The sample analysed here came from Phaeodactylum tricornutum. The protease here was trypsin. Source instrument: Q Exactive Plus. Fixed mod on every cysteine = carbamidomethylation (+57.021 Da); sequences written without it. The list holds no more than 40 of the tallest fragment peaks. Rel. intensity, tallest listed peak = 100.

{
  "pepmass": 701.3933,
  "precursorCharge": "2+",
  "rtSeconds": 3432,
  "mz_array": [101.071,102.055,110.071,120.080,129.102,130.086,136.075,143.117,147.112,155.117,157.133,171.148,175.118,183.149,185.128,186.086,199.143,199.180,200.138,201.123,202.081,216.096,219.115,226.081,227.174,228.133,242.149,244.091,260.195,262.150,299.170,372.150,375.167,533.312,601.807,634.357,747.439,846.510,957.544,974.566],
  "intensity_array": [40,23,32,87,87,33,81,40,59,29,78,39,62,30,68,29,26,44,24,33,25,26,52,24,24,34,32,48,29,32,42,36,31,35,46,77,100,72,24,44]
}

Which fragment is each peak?
147.112 = y1 | 260.195 = y2 | 533.312 = y4 | 634.357 = y5 | 747.439 = y6 | 846.510 = y7 | 974.566 = y8 | 185.128 = b2 | 299.170 = b3 | 129.102 = y1-H2O | 130.086 = y1-NH3 | 957.544 = y8-NH3 | 157.133 = a2 | 372.150 = int. NEQ | 375.167 = int. LTC | 101.071 = immonium Q | 102.055 = immonium E

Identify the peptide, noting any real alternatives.
LANEQVLTCLLK
How sure: confident

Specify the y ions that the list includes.
y1, y2, y4, y5, y6, y7 and y8.

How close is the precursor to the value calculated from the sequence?
Calculated m/z: 701.3921; error: +1.6 ppm.